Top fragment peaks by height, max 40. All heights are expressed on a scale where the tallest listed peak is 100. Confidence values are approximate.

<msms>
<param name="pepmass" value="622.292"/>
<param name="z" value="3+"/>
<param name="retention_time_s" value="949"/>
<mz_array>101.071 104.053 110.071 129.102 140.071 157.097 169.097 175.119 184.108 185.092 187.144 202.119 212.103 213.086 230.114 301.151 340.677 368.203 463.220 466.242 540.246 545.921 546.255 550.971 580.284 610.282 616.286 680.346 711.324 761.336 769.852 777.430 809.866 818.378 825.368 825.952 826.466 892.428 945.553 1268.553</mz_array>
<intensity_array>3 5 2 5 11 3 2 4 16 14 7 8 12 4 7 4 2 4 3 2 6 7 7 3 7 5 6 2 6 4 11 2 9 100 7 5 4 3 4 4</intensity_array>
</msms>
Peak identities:
175.12,y(1)
466.24,y(3)
580.28,y(4)
711.32,y(5)
825.37,y(6)
1268.55,y(10)
769.85,y(13) 2+
818.38,y(14) 2+
545.92,y(14) 3+
230.11,b(2)
761.34,y(13)-NH3 2+
809.87,y(14)-NH3 2+
212.10,b(2)-H2O
213.09,b(2)-NH3
892.43,b(9)-NH3
101.07,a(1)
202.12,a(2)
616.29,prec-H2O 3+
368.20,internal PGGR
104.05,M immonium
546.26,y(14) 3+ isotope
Assignment: QTPGGRPTNMNMNQYR
P(correct): 0.99
Modified residues: none
Formula: C75H121N27O25S2
Monoisotopic mass: 1863.8468 Da
Explained intensity: 69%
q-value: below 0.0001
Protein: PA14 domain-containing protein (Amuc_1246, B2URI6)
Residues: 159-174
Organism: Akkermansia muciniphila
Residues the ladder does not order: Q1-T2, G4-R6, P7-M10, Q14-Y15

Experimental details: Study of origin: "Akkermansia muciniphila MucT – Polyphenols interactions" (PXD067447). This one is from Akkermansia muciniphila ATCC BAA-835. Recorded for this sample: strain: MucT (ATCC BAA-835); material: cells; medium: basal medium; treatment: vehicle control; time: 12 h. Protein cleavage by trypsin. Instrument and fragmentation method: Orbitrap Exploris 480, HCD.